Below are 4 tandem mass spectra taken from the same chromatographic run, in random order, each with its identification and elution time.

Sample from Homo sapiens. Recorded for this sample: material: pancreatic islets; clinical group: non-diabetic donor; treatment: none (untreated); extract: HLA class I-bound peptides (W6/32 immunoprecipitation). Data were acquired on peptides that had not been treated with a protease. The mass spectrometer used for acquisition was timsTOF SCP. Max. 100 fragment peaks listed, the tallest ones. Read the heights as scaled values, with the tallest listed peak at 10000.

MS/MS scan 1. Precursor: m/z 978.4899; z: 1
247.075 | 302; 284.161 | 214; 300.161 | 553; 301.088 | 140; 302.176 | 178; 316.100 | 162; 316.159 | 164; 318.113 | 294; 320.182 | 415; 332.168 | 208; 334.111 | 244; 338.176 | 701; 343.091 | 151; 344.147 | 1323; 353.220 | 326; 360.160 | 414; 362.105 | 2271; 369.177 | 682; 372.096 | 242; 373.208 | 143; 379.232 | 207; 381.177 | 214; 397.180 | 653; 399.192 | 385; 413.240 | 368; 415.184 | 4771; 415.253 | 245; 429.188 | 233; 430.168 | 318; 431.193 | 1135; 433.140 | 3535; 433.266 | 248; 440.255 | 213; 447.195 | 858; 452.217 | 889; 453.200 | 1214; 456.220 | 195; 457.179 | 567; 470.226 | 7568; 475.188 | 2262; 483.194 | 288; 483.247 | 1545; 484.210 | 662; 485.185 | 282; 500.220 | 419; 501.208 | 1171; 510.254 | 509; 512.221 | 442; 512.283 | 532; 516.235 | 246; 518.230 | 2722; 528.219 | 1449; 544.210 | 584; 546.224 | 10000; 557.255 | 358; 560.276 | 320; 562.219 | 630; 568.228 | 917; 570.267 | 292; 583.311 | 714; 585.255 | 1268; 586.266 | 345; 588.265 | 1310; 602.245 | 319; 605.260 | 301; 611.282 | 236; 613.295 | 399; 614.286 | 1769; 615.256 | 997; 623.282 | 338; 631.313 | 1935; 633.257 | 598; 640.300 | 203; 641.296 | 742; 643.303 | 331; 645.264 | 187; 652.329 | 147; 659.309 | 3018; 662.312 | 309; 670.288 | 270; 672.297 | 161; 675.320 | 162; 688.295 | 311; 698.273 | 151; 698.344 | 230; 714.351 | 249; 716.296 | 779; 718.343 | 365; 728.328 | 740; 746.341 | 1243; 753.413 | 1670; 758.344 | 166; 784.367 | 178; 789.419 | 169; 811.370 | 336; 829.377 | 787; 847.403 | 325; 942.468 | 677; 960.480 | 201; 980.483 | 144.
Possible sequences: {"ALDDMISTL": "99%"}
Fragment ions:
302.18 → y3-H2O
320.18 → y3
332.17 → internal MIS
344.15 → internal LDD
360.16 → internal DMI
362.11 → internal DDM
415.18 → b4
415.25 → y4-H2O
433.27 → y4
447.20 → internal DMIS
475.19 → internal LDDM
518.23 → a5
528.22 → b5-H2O
546.22 → b5
631.31 → a6
641.30 → b6-H2O
659.31 → b6
718.34 → a7
728.33 → b7-H2O
746.34 → b7
829.38 → b8-H2O
960.48 → precursor-H2O
Eluted at 61.9 min

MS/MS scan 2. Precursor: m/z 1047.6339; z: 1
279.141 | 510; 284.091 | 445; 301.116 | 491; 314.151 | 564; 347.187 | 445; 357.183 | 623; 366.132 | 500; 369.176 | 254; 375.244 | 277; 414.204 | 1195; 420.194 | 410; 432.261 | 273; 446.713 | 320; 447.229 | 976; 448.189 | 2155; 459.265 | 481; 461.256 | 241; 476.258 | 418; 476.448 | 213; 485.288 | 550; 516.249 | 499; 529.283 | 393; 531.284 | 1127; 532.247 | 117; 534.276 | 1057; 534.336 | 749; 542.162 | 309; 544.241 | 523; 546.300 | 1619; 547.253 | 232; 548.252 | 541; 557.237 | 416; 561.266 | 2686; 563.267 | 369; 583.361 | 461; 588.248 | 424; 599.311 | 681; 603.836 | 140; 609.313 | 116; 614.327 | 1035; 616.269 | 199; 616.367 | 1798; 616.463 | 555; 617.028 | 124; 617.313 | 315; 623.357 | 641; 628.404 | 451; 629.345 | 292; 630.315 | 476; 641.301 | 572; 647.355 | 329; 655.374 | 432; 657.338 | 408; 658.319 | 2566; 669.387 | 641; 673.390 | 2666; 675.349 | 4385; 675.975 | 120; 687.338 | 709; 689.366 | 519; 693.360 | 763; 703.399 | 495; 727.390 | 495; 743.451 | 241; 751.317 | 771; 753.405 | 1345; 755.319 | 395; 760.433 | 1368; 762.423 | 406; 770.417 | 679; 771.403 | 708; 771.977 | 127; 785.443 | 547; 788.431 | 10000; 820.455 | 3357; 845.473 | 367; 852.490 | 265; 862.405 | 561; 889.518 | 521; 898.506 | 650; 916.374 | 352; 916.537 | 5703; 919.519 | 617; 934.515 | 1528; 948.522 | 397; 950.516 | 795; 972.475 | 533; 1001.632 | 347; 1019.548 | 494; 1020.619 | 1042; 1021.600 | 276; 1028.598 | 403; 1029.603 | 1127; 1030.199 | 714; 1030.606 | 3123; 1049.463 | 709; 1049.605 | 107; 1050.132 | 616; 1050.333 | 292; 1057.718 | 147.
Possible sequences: {"KVFGNEIKL": "99%"}
Fragment ions:
301.12 → internal GNE
357.18 → internal NEI
375.24 → b3
414.20 → internal GNEI
432.26 → b4
448.19 → internal FGNE
485.29 → y4-NH3
529.28 → b5-NH3
546.30 → b5
616.37 → y5
647.36 → a6
655.37 → y6-H2O
657.34 → b6-H2O
658.32 → b6-NH3
673.39 → y6
675.35 → b6
760.43 → a7
770.42 → b7-H2O
771.40 → b7-NH3
788.43 → b7
820.46 → y7
898.51 → b8-H2O
916.54 → b8
919.52 → y8
1029.60 → precursor-H2O
1030.61 → precursor-NH3
Eluted at 33.2 min

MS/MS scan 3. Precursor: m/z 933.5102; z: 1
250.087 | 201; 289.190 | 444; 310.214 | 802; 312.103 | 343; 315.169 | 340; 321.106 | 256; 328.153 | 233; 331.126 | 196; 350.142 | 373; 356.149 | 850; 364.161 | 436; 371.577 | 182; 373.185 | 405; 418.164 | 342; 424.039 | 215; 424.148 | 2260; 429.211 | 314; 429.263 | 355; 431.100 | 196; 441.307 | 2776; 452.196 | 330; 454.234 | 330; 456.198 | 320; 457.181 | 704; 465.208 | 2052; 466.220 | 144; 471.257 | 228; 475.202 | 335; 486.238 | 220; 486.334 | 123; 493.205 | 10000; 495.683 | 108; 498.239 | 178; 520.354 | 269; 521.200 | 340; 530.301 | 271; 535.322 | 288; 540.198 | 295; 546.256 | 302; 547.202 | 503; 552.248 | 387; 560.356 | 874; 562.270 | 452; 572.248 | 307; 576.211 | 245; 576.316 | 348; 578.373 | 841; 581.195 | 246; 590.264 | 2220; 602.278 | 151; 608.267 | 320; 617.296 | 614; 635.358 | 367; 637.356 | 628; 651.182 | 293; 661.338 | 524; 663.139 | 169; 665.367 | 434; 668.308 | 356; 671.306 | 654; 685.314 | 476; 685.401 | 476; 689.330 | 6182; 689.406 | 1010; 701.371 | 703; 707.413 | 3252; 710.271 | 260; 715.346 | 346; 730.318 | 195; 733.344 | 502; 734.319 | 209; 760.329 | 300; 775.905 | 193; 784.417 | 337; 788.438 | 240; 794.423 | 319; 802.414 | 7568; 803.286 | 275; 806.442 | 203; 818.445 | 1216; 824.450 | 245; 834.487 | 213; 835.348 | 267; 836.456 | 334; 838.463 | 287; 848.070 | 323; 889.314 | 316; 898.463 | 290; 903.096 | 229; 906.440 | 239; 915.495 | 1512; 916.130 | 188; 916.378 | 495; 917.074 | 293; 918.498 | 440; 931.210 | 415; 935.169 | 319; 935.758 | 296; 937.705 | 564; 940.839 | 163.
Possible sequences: {"PEEHPVLL": "99%"}
Fragment ions:
310.21 → internal PVL
328.15 → a3
356.15 → b3
364.16 → internal EHP
441.31 → y4
465.21 → a4
475.20 → b4-H2O
493.21 → b4
562.27 → a5
572.25 → b5-H2O
578.37 → y5
590.26 → b5
661.34 → a6
671.31 → b6-H2O
689.33 → b6
689.41 → y6-H2O
707.41 → y6
784.42 → b7-H2O
802.41 → b7
818.45 → y7-H2O
836.46 → y7
915.50 → precursor-H2O
Eluted at 35.4 min

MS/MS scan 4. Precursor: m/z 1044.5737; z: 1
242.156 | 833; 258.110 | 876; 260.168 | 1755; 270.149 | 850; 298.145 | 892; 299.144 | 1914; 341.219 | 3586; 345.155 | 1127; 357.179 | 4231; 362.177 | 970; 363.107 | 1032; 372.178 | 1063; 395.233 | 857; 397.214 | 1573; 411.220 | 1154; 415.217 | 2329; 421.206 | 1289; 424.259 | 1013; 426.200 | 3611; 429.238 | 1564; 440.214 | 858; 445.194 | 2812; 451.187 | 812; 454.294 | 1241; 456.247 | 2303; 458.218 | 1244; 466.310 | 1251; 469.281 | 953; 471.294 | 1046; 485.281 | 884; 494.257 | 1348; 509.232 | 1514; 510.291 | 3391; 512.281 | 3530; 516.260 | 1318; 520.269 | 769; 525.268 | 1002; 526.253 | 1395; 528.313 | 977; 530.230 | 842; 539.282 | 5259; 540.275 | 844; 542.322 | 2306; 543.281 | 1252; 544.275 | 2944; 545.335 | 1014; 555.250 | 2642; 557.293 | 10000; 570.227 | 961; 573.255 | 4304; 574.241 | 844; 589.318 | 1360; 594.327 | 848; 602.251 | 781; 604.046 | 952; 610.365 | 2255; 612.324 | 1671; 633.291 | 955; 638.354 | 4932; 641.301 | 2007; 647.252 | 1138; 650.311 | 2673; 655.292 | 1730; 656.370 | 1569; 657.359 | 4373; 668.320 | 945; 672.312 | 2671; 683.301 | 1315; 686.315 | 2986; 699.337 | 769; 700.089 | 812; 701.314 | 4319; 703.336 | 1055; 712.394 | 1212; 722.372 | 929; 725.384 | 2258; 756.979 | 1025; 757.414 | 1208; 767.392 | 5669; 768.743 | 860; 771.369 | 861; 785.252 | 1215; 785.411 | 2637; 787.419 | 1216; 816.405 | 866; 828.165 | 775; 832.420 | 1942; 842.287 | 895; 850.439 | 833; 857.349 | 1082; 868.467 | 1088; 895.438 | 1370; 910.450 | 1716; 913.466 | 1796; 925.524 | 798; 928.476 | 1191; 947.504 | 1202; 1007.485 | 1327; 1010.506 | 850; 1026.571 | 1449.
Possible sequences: {"VLQDTVEQL": "99%"}
Fragment ions:
260.17 → y2
341.22 → b3
357.18 → internal LQD
445.19 → internal DTVE
456.25 → b4
539.28 → b5-H2O
540.28 → b5-NH3
557.29 → b5
589.32 → y5
638.35 → b6-H2O
656.37 → b6
757.41 → a7
767.39 → b7-H2O
785.41 → b7
832.42 → y7
895.44 → b8-H2O
913.47 → b8
928.48 → y8-NH3
1026.57 → precursor-H2O
Eluted at 44.0 min